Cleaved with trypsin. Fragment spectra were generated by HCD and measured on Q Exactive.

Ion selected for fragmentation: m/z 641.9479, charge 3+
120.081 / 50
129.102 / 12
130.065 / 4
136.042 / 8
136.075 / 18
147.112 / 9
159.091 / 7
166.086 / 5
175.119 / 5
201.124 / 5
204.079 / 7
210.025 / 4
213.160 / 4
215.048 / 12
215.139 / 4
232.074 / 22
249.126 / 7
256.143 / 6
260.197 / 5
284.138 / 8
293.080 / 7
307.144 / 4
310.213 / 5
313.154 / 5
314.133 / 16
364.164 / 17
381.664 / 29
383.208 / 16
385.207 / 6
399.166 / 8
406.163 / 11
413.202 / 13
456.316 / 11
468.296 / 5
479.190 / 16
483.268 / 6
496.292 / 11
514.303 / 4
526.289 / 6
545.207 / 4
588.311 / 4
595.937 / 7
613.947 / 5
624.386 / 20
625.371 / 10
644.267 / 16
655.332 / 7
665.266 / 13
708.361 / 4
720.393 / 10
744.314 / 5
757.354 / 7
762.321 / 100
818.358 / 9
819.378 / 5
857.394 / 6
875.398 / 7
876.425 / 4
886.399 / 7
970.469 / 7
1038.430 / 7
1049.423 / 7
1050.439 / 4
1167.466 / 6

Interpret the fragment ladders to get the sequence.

Precursor m/z 641.9479, charge 3+, neutral mass 1922.822 Da.

y series (read from the C-terminus; start 19.018, water plus a proton):
y1 147.112: +128.094 = K
y2 307.144: +160.032 = C(+57.02)
y3 364.164: +57.020 = G
y4 479.190: +115.026 = D
y5 665.266: +186.076 = W
y6 762.321: +97.055 = P
y7 875.398: +113.077 = L/I
y8 1038.430: +163.032 = M(+31.99)
y9 1167.466: +129.036 = E
MH+ minus the last y ion: 756.36 = a gap, left open

b ladder, starting at 1.007 for a proton, read from the N-terminus:
b2 232.074: +231.067 = a gap that fits A + C(+57.02) (order open)
b ion 545.207: +313.133 = a gap, left open
b ion 644.267: +99.060 = V
b ion 757.354: +113.087 = L/I
b ion 886.399: +129.045 = E
b ion 1049.423: +163.024 = M(+31.99)

Result: (231.067 Da)(313.133 Da)VLEM[+31.9898]LPWDGC[+57.0215]K, incomplete where a mass is shown. I and L are not distinguished.

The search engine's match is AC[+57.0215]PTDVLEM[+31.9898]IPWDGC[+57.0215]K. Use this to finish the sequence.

231.067 = AC[+57.0215] (calculated 231.068)
313.133 = PTD (calculated 313.127)
Calculated mass 1922.821 Da; observed 1922.822 Da.

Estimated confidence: 90%
Marked peaks: 147.112 [y1], 307.144 [y2], 364.164 [y3], 479.190 [y4], 665.266 [y5], 762.321 [y6], 381.664 [y6^2], 875.398 [y7], 1038.430 [y8], 1167.466 [y9], 232.074 [b2], 545.207 [b5], 644.267 [b6], 757.354 [b7], 886.399 [b8], 1049.423 [b9], 129.102 [y1-18], 744.314 [y6-18], 857.394 [y7-18], 204.079 [a2], 213.160 [int. VL], 256.143 [int. PW-28], 284.138 [int. PW], 293.080 [int. EM[+31.9898]], 314.133 [int. PTD], 399.166 [int. PWD], 406.163 [int. LEM[+31.9898]], 413.202 [int. PTDV], 526.289 [int. PTDVL], 655.332 [int. PTDVLE], 159.091 [imm. W]